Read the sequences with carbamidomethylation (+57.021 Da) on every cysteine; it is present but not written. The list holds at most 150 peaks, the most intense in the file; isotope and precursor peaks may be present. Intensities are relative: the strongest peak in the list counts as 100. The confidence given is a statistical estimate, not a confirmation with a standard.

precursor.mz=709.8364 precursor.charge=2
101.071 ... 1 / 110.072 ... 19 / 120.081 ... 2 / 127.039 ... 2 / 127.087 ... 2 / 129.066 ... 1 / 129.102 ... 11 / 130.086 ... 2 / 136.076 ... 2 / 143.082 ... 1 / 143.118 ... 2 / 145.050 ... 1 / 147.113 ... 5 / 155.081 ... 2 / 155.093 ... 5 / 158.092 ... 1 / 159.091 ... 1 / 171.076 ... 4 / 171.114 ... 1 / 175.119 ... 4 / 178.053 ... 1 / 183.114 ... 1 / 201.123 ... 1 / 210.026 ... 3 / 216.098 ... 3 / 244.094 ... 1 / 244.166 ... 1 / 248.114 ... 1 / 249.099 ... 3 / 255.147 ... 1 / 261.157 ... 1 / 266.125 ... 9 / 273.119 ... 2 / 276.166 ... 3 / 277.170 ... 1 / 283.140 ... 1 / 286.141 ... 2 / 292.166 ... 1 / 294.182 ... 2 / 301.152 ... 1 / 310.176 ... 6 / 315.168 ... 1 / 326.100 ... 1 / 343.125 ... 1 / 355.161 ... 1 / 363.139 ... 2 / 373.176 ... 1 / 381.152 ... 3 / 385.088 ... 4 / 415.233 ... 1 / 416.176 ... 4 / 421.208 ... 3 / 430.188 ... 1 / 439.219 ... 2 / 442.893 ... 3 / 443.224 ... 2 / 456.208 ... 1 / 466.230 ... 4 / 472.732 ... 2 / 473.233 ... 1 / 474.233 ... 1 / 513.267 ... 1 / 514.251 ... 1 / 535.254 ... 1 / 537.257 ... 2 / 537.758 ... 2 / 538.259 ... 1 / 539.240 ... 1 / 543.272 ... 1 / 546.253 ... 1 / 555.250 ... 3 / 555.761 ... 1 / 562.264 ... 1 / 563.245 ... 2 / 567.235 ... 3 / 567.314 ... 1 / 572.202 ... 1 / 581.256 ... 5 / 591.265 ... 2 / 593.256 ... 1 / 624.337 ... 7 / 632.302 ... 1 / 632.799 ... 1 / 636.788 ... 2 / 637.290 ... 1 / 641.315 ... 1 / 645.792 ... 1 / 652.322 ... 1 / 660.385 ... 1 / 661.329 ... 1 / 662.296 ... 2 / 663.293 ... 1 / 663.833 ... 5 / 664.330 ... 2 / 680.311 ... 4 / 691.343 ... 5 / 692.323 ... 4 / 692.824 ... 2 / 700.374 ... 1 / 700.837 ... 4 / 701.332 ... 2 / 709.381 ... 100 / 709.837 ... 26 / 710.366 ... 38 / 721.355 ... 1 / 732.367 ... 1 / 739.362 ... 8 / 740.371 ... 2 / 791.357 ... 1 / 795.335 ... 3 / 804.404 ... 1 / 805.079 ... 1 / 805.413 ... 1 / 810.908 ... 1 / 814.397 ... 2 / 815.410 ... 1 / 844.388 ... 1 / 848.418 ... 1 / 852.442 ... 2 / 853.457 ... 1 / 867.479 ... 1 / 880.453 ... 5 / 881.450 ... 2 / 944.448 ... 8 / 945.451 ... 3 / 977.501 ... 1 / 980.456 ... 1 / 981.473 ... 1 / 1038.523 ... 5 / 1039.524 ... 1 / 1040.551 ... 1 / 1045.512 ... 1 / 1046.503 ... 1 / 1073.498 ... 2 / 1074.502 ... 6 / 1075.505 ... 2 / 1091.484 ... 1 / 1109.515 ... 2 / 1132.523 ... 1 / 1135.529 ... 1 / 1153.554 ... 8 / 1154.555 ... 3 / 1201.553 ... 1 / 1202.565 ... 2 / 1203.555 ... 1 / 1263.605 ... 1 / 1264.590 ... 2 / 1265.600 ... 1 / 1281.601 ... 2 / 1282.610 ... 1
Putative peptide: HQDWLN[Deamidated]GKEYK
Match probability: 99%
Modifications: deamidation on N6
What each peak is: imm(Q) (101.071); imm(H) (110.072); y1-H2O (129.102); y1-NH3 (130.086); imm(Y) (136.076); y1 (147.113); imm(W) (159.091); internal QD-CO (216.098); internal QD (244.094); b2-H2O (248.114); b2-NH3 (249.099); b2 (266.125); internal LN[Deamidated]G (286.141); y2-H2O (292.166); internal N[Deamidated]GK (301.152); y2 (310.176); internal GKE (315.168); b3-H2O (363.139); b3 (381.152); y3-H2O (421.208); y3 (439.219); a4 (539.240); b9-H2O(2+) (546.253); b9(2+) (555.250); b4 (567.235); y4 (567.314); y5 (624.337); y10-H2O(2+) (632.302); y10-H2O(2+) M+1 (632.799); b10(2+) (636.788); b10(2+) M+1 (637.290); y10(2+) (641.315); a5 (652.322); b5-H2O (662.296); b5-H2O M+1 (663.293); b5 (680.311); prec-H2O(2+) (700.837); prec(2+) (709.837); y6-H2O (721.355); y6 (739.362); y6 M+1 (740.371); b6 (795.335); y7 (852.442); b8 (980.456); y8 (1038.523); y8 M+1 (1039.524); b9-H2O (1091.484); b9 (1109.515); y9-H2O (1135.529); y9 (1153.554); y9 M+1 (1154.555); y10-H2O (1263.605); y10-NH3 (1264.590); y10-NH3 M+1 (1265.600); y10 (1281.601); y10 M+1 (1282.610)

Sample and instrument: The sample analysed here came from Homo sapiens. MS/MS fragmentation: HCD.